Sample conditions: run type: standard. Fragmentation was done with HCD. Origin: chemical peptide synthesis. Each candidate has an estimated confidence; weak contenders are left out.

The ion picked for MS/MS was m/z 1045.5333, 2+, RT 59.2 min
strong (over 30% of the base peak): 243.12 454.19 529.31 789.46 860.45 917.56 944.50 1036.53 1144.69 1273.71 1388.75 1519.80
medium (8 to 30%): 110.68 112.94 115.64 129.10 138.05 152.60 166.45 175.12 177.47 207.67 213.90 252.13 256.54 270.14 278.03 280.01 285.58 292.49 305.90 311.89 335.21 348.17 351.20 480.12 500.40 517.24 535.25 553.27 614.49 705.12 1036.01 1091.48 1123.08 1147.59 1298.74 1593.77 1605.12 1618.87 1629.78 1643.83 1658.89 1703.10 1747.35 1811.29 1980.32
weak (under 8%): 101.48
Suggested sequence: SDPATVMDEVQKFLGVTPR, 0.99
Formula: C91H148N24O30S
Theoretical neutral mass: 2089.0514 Da
Precursor error: +0.3 ppm
Intensity explained: 46%
Cleavages seen: 11 of 18
Observed mass: 2089.052 Da
Order not fixed by the main ion series: S1-D2, P3-A4, V10-Q11, F13-L14, G15-P18
Peak labels: y1 at 175.12; int(PAT-H2O) at 252.13; int(PAT) at 270.14; b5-H2O at 454.19; y5 at 529.31; b6-H2O at 553.27; y7 at 789.46; y15++ at 860.45; y8 at 917.56; y17++ at 944.50; prec-H2O++ at 1036.53; y10 at 1144.69; y11 at 1273.71; y12 at 1388.75; y13 at 1519.80; y14 at 1618.87